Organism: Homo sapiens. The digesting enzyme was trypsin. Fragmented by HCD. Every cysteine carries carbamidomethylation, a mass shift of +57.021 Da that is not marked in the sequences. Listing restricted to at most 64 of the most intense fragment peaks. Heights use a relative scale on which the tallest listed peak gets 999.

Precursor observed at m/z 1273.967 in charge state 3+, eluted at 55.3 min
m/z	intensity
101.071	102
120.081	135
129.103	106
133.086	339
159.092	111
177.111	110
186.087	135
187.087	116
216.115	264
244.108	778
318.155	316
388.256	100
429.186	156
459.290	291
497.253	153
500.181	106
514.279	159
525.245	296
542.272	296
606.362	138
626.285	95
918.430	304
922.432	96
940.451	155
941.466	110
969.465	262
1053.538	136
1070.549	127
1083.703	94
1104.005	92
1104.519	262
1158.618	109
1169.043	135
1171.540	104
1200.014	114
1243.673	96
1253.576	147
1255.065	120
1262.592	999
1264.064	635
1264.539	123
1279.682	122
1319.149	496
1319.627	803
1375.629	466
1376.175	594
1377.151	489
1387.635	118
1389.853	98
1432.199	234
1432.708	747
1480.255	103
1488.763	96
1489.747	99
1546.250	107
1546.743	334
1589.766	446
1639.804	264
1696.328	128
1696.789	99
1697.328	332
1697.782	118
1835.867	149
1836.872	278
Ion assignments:
- y3 +QIK, 388.26
- y4 +A, 459.29
- y5 +F, 606.36
- y15, 1835.87
- y15²⁺, 918.43
- y22²⁺, 1262.59
- y23²⁺ +I, 1319.15
- y25²⁺ +LL, 1432.20
- y26²⁺ +L, 1488.76
- y29²⁺ +TSN, 1639.80
- y30²⁺ +L, 1696.33
- b2 +GW, 244.11
- b4 +GQ, 429.19
- b5 +L, 542.27
- b10, 1070.55
- y1-H2O, 129.10
- y22-H2O²⁺, 1253.58
- y26-NH3²⁺, 1480.26
- b5-NH3, 525.25
- b6-NH3, 626.29
- b9-NH3, 940.45
- b10-NH3, 1053.54
- b12-NH3, 1279.68
- a2, 216.12
- a5, 514.28
- int(GQ), 186.09
- imm. Q, 101.07
- imm. F, 120.08
- imm. W, 159.09
- y25²⁺ 13C, 1432.71
- y15 13C, 1836.87
Candidates:
1) GWGQLTSNLLLIGMEGNVTPAHYDEQQNFFAQIK 90%
Molecular formula: C172H259N45O52S; Matched intensity: 50%; Bonds covered: 12 of 33; Precursor neutral mass: 3818.879 Da; Stretches of unproven order: G1-W2, G3-Q4, T6-N8, G13-T19, P20-F29, Q32-K34